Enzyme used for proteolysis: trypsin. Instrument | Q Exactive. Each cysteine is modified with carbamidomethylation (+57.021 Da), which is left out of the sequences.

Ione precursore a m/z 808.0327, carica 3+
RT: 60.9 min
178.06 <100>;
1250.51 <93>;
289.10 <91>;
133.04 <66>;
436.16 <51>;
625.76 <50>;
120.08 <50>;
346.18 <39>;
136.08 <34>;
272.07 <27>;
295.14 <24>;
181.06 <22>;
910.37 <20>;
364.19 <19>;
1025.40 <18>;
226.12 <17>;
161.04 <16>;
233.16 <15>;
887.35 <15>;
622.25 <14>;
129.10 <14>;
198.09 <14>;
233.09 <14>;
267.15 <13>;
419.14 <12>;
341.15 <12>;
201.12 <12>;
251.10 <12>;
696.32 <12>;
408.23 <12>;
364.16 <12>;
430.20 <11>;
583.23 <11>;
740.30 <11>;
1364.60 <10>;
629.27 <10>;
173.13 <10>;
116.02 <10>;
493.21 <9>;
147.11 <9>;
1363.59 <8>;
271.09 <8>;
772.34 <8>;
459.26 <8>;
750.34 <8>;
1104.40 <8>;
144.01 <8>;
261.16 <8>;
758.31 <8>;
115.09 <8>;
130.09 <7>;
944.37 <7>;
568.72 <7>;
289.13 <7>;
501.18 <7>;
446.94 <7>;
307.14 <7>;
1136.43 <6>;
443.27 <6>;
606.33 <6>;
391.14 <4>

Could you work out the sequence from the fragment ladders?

With a charge of 3+, the precursor at m/z 808.0327 amounts to 2421.076 Da as a neutral molecule.

For the y series, read from the C-terminus and start from water plus a proton (19.018):
y1 147.11: +128.09 = K
y2 307.14: +160.03 = C(+57.02)
y3 364.16: +57.02 = G
y4 493.21: +129.05 = E
y5 622.25: +129.04 = E
y6 750.34: +128.09 = K
y7 910.37: +160.03 = C(+57.02)
y8 1025.40: +115.03 = D
y10 1250.51: +225.11 = a gap that could be P + Q
y11 1363.59: +113.08 = L/I
Spacing between the final y ion and MH+: 1058.49 = an open gap

From a start of one proton (1.007), the b ions read from the N-terminal end:
b2 289.10: +288.09 = a gap that could be C(+57.02) + Q
b3 436.16: +147.06 = F
b4 583.23: +147.07 = F
b5 696.32: +113.09 = L/I

The complement of y 1363.59 lies 363.18 from b 696.32: an open gap

Sequence with mass gaps: {288.09}FFL{363.18}L{225.11}DCKEEGCK. I and L are not distinguished.

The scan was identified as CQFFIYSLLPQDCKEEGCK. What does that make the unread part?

288.09: C(+57.02)Q, 288.089 by calculation
363.18: YSL, 363.179 by calculation
225.11: PQ, 225.111 by calculation
Whole peptide: calculated 2421.080 Da, measured 2421.076.

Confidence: 99%
Fragment matches: 147.11 [y1], 307.14 [y2], 364.16 [y3], 493.21 [y4], 622.25 [y5], 750.34 [y6], 910.37 [y7], 1025.40 [y8], 1250.51 [y10], 625.76 [y10^2], 1363.59 [y11], 289.10 [b2], 436.16 [b3], 583.23 [b4], 696.32 [b5], 129.10 [y1-H2O], 130.09 [y1-NH3], 289.13 [y2-H2O], 1136.43 [y9-NH3], 568.72 [y9-NH3^2], 271.09 [b2-H2O], 272.07 [b2-NH3], 419.14 [b3-NH3], 133.04 [a1], 173.13 [int. SL-CO], 201.12 [int. SL], 226.12 [int. PQ], 233.09 [int. YS-H2O], 233.16 [int. FI-CO], 251.10 [int. YS], 261.16 [int. FI], 267.15 [int. FF-CO], 295.14 [int. FF], 341.15 [int. PQD], 346.18 [int. IYS-H2O], 364.19 [int. IYS], 408.23 [int. FFI], 501.18 [int. PQDC], 629.27 [int. PQDCK], 758.31 [int. PQDCKE], 120.08 [Imm-F], 136.08 [Imm-Y], 1364.60 [y11 isotope]